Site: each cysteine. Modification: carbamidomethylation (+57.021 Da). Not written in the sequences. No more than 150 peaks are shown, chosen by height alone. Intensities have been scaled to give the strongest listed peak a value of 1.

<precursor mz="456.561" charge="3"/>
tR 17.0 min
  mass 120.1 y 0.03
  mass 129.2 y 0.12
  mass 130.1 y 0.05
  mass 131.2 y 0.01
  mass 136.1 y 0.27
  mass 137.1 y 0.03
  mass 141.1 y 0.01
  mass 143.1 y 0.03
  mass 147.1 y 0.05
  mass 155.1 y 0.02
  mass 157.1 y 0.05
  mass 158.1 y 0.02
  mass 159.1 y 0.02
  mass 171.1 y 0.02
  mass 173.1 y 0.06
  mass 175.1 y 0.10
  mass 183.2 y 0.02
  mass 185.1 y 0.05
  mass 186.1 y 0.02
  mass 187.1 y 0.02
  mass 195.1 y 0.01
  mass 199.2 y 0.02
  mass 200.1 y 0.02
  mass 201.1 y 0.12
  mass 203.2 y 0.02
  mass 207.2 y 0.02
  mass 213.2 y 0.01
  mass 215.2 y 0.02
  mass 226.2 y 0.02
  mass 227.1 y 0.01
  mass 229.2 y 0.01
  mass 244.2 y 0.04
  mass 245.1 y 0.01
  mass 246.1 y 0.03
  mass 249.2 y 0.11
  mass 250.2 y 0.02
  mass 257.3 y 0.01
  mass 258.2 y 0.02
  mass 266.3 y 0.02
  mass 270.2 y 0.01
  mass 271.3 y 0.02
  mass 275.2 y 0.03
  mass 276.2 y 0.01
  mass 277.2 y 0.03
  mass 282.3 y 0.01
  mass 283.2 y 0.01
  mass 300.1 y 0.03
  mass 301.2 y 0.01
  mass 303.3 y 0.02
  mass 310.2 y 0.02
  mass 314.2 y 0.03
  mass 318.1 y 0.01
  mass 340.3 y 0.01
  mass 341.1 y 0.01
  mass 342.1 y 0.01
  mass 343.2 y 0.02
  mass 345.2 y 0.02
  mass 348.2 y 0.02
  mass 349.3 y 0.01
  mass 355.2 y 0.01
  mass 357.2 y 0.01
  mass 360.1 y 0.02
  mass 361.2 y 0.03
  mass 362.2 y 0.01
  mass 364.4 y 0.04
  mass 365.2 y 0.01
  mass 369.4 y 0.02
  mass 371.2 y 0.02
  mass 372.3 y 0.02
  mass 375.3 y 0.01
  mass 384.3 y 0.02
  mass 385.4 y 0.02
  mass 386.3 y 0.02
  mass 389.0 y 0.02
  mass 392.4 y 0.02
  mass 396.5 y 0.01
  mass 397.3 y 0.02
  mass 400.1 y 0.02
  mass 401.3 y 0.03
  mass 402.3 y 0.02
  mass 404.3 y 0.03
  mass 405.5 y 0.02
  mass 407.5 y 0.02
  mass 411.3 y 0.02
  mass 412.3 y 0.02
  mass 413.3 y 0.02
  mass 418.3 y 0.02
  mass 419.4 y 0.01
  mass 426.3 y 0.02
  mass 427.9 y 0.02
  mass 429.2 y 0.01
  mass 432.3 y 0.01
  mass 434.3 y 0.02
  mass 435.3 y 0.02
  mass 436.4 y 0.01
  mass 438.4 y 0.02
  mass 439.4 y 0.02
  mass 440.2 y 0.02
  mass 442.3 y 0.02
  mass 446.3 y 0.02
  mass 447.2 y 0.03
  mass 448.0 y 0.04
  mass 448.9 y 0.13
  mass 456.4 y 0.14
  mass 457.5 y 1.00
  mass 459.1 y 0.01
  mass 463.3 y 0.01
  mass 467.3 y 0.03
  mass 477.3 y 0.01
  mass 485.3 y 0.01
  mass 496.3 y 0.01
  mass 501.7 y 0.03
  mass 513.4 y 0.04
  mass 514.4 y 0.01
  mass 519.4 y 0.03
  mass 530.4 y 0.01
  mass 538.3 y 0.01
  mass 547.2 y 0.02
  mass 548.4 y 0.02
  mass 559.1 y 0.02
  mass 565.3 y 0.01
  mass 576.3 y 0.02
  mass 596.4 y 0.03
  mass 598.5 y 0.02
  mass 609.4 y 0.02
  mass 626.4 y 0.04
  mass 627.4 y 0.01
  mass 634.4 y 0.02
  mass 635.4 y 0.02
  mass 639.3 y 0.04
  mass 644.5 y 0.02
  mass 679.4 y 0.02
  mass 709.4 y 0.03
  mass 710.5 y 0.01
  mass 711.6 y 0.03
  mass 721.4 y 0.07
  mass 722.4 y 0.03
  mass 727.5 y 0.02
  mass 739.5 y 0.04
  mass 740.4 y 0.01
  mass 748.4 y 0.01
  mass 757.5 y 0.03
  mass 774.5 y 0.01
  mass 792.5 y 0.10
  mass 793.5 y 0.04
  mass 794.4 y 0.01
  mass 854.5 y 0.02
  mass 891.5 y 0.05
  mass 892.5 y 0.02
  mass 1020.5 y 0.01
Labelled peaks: 147.1: y(1); 275.2: y(2); 404.3: y(3); 519.4: y(4); 634.4: y(5); 721.4: y(6); 361.2: y(6)^2; 792.5: y(7); 891.5: y(8); 446.3: y(8)^2; 1020.5: y(9); 277.2: b(2); 348.2: b(3); 477.3: b(4); 576.3: b(5); 129.2: y(1)-H2O; 249.2: a(2); 136.1: imm(Y); 722.4: y(6) isotope; 793.5: y(7) isotope; 892.5: y(8) isotope
Call: YLAEVASDDEKK
How sure: confident, 99%
Next best: none found
PTMs: none
Elemental formula: C59H94N14O23
Theoretical neutral mass: 1366.6616 Da
Share of listed intensity explained: 22%
Bonds covered: 10 of 11
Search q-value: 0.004
Residues whose order the peaks leave open: Y1-L2

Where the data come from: The origin of the sample is Exaiptasia diaphana. The digesting enzyme was trypsin. MS2 spectra: HCD, acquired on Orbitrap Fusion Lumos. Fragment masses are of low resolution, good to about 0.5 m/z.